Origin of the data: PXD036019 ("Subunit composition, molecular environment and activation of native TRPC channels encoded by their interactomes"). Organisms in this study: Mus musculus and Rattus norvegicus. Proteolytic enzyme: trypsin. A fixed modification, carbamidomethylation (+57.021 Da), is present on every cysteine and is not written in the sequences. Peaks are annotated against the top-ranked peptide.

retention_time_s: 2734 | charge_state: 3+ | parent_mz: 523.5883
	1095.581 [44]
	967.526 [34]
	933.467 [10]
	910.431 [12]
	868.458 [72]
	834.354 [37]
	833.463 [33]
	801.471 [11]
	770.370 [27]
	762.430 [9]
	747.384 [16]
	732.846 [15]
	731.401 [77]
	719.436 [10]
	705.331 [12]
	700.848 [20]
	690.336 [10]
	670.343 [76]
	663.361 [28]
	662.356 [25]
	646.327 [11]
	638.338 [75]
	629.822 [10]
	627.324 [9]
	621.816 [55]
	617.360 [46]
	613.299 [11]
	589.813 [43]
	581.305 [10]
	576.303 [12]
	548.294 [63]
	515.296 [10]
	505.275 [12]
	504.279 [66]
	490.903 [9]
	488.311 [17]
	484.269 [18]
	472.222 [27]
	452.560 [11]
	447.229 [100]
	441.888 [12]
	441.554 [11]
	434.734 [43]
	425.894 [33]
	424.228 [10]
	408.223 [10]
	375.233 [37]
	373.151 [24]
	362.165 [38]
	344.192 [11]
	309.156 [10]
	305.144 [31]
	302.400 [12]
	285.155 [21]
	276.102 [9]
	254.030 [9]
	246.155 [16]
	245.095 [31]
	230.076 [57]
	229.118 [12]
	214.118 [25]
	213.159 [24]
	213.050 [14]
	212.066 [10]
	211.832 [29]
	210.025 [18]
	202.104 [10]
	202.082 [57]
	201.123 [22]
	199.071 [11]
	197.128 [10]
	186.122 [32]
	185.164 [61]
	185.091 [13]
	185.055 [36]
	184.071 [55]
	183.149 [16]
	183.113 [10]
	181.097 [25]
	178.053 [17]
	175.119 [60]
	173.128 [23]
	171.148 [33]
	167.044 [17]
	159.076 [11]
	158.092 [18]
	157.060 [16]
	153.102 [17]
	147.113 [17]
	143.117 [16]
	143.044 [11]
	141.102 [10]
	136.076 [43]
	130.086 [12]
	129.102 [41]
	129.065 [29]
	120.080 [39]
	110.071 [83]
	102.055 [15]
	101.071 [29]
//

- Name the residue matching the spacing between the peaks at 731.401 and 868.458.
  The observed gap, 137.057, agrees with the residue mass of histidine (H), 137.059.

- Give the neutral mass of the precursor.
  Take the m/z, subtract 1.00728, multiply what remains by 3, and you get 1567.743 Da.

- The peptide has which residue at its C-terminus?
  It is arginine (R).

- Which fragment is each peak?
  175.12 -> y1; 375.23 -> y3; 504.28 -> y4; 617.36 -> y5; 731.40 -> y6; 868.46 -> y7; 434.73 -> y7++; 967.53 -> y8; 484.27 -> y8++; 1095.58 -> y10; 548.29 -> y10++; 621.82 -> y11++; 670.34 -> y12++; 447.23 -> y12+++; 230.08 -> b2; 158.09 -> y1-NH3; 589.81 -> y11-CH4SO++; 613.30 -> y11-NH3++; 638.34 -> y12-CH4SO++; 212.07 -> b2-H2O; 213.05 -> b2-NH3; 202.08 -> a2; 276.10 -> internal M[Oxidation]GA; 373.15 -> internal PM[Oxidation]GA; 472.22 -> internal PM[Oxidation]GAV; 102.06 -> immonium E; 110.07 -> immonium H; 505.28 -> y4 M+1

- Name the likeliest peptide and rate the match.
  NDPM[Oxidation]GAVHNIESLR
Confidence in the match: high, 99%